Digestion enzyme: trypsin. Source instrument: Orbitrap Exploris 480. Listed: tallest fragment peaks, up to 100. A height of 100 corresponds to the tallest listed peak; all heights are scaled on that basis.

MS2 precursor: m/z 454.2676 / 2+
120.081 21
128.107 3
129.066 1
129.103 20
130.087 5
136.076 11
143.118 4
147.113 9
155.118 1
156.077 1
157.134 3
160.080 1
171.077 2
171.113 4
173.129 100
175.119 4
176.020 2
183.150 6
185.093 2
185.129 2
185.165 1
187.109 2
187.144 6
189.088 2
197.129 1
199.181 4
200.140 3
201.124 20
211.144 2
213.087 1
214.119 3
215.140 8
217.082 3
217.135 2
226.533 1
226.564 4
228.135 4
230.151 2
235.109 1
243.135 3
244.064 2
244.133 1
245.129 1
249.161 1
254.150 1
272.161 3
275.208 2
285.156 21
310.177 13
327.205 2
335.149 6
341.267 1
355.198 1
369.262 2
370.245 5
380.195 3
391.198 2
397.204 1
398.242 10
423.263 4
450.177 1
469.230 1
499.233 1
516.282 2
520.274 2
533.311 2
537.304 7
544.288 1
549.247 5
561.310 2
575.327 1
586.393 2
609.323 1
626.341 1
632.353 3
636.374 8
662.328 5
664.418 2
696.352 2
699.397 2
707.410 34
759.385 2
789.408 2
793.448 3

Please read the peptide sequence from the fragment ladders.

Precursor record: m/z 454.2676 | charge 2+ | neutral mass 906.521 Da.

y ions in order from the C-terminus, measured from water plus a proton (19.018):
y1 147.113: +128.095 = K
y2 310.177: +163.064 = Y
y3 423.263: +113.086 = L/I
y4 537.304: +114.041 = N
y5 636.374: +99.070 = V
y6 707.410: +71.036 = A
Last y ion to whole peptide (MH+): 200.12 = a gap, perhaps L/I + S, or T + V

b series, reading in from the N-terminus, initial value a proton (1.007):
b2 201.124: +200.117 = a gap, perhaps L/I + S, or T + V
b3 272.161: +71.037 = A

Partial sequence: {200.117}AVNLYK. Each L may be isoleucine.

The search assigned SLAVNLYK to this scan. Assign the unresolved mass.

Gap 200.117 -> SL (200.116)
Whole peptide: calculated 906.517 Da, measured 906.521.

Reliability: 99%
Labelled peaks:
m/z 173.129: a2
m/z 707.410: y6
m/z 285.156: internal AVN
m/z 129.103: y1-H2O
m/z 201.124: b2
m/z 310.177: y2
m/z 136.076: imm(Y)
m/z 398.242: internal LAVN
m/z 147.113: y1
m/z 636.374: y5
m/z 537.304: y4
m/z 130.087: y1-NH3
m/z 423.263: y3
m/z 143.118: internal AV-CO
m/z 228.135: internal NL
m/z 171.113: internal AV
m/z 214.119: internal VN
m/z 200.140: internal NL-CO
m/z 157.134: internal LA-CO
m/z 272.161: b3
m/z 391.198: internal NLY
m/z 327.205: internal VNL
m/z 185.129: internal LA
m/z 520.274: y4-NH3
m/z 254.150: b3-H2O